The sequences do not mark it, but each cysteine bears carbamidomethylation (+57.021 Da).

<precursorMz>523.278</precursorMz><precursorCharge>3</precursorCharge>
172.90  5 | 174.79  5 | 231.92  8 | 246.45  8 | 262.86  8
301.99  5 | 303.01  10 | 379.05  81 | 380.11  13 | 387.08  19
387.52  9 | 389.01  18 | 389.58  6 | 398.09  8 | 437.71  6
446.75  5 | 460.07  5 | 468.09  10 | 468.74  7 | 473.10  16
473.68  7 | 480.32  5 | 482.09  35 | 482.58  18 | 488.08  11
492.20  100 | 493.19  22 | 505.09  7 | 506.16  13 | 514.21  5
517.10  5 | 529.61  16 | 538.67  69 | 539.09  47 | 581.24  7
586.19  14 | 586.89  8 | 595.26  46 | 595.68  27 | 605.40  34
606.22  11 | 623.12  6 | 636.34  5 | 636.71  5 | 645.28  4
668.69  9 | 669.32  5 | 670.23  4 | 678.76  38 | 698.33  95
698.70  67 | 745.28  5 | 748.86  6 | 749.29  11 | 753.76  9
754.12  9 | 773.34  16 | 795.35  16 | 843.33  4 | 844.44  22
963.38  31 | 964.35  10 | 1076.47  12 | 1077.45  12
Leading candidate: ATGEAHLDPAILFGR, probability 99%
Modifications: none
Monoisotopic mass: 1566.8154 Da
Matched intensity: 60%
Cleavages seen: 8 of 14
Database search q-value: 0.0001
Precursor neutral mass: 1566.812 Da
Fragment annotation: [(231.92, "y2+ +GR"), (379.05, "y3+ +F"), (492.20, "y4+ +L"), (773.34, "y7+ +PAI"), (387.08, "y7++"), (698.33, "y13++"), (749.29, "y14++ +T"), (172.90, "b2+ +AT"), (795.35, "b8+"), (398.09, "b8++"), (446.75, "b9++ +P"), (963.38, "b10+ +A"), (482.09, "b10++"), (1076.47, "b11+ +I"), (538.67, "b11++"), (595.26, "b12++ +L"), (668.69, "b13++ +F"), (437.71, "b9-H2O++"), (473.10, "b10-H2O++"), (529.61, "b11-H2O++"), (586.19, "b12-H2O++"), (605.40, "y5+ or y11++"), (380.11, "y3+ M+1"), (493.19, "y4+ M+1"), (964.35, "b10+ M+1")]

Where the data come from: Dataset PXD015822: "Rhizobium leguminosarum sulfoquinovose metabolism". In terms of species, the sample is from Rhizobium cf. leguminosarum. Recorded for this sample: material: whole cell lysate; treatment: sulfoquinovose. Protein cleavage by trypsin. Precursors were fragmented using CID; instrument: LTQ Orbitrap Elite. Fragment tolerance: 0.5 m/z.